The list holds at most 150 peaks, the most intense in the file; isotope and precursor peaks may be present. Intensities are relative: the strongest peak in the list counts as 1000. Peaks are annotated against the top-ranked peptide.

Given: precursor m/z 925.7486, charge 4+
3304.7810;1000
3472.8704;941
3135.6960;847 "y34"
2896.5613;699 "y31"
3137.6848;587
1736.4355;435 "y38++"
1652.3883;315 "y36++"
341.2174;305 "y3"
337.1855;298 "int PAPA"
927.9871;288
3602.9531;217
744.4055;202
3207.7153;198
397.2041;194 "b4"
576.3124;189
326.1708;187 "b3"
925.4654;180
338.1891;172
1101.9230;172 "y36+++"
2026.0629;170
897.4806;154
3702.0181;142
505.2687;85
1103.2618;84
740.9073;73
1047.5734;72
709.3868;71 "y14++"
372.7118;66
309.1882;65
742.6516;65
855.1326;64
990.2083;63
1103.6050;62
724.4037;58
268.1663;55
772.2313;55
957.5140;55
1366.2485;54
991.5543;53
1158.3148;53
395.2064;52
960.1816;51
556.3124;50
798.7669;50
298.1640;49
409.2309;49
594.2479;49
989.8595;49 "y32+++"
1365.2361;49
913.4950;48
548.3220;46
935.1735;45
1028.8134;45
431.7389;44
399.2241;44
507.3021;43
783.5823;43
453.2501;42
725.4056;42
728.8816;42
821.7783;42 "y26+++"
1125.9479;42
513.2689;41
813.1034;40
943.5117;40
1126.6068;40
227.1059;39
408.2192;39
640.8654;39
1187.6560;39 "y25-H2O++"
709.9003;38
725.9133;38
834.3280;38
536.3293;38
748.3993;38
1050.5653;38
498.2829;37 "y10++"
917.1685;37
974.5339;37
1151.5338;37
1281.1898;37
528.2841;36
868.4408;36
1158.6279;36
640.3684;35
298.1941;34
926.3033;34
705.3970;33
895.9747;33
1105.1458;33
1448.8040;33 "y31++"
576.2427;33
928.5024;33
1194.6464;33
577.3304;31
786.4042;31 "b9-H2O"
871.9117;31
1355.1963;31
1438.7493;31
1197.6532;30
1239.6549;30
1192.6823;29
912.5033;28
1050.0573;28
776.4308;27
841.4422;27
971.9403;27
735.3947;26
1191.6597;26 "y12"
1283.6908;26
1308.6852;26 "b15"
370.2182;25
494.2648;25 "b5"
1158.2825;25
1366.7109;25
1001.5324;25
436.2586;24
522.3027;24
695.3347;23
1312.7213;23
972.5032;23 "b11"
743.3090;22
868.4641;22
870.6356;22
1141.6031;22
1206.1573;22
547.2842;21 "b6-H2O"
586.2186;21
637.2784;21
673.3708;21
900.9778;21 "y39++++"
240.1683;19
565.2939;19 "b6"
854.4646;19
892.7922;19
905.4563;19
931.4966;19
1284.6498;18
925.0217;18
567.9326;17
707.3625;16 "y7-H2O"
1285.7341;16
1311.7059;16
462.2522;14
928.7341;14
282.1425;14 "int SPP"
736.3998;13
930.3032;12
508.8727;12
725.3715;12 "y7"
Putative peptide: VEPAPAPAAPAPAPAPAKAPEPAAAAPEPVKAAEPASPPK
Assignment confidence: high
Runners-up: none
Chemical formula: C169H267N43O50 | Calculated mass: 3698.9672 Da | Bonds covered: 16 of 39 | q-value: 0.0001 | From protein: Esterase lipase family protein FzeB (fzeB, A0A0H3CDE1) | Taxon: Caulobacter vibrioides | Neutral mass: 3698.965 Da | Order not shown by the fragments: P7-A8, P10-A11, P12-P14, P16-A26, P27-E28, P29-V30, K31-A33, E34-S37, P38-K40

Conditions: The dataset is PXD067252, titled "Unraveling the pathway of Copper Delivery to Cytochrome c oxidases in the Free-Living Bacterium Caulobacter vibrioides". Organism: Caulobacter vibrioides NA1000. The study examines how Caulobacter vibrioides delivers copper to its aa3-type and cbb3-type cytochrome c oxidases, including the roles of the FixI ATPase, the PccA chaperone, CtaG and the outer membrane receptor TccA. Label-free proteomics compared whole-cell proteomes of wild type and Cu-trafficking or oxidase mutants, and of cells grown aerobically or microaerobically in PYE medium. Experimental condition: strain: NA1000; material: whole cells. Digested with trypsin. What were the spectra measured on? timsTOF Pro.